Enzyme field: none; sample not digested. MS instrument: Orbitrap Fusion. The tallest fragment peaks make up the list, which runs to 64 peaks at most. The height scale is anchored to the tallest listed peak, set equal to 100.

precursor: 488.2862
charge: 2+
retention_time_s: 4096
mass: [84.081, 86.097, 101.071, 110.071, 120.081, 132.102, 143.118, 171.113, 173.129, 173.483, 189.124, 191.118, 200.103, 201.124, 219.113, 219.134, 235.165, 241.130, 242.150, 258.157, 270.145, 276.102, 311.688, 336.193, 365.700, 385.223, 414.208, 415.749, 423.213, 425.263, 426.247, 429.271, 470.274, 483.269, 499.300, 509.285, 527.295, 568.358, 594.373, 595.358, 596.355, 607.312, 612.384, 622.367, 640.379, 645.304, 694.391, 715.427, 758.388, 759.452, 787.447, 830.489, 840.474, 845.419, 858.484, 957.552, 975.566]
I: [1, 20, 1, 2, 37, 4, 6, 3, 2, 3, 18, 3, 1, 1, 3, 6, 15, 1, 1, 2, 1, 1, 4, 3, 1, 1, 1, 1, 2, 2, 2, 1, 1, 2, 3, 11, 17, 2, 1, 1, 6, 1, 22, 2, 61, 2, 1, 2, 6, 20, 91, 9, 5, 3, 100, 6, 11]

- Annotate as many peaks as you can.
  86.10: imm(L/I); 120.08: imm(F); 189.12: y_2+; 191.12: FA-CO internal; 219.11: FA internal; 241.13: b_2-NH3+; 258.16: b_2+; 270.15: TPA internal; 311.69: b_6-H2O++; 336.19: y_3+; 385.22: b_7-H2O++; 426.25: b_4+; 499.30: a_5+; 509.29: b_5-H2O+; 527.30: b_5+; 612.38: a_6+; 622.37: b_6-H2O+; 640.38: b_6+; 759.45: a_7+; 787.45: b_7+; 830.49: a_8+; 840.47: b_8-H2O+; 858.48: b_8+; 975.57: parent+

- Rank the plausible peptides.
  RTPATLFAV 99%
Likely co-fragmented peptide: GLAQQM[Oxidation]ISL (2+), giving 132.10: y_1+; 171.11: b_2+; 219.13: y_2+; 242.15: b_3+; 607.31: y_5+; 645.30: b_6+; 758.39: b_7+; 845.42: b_8+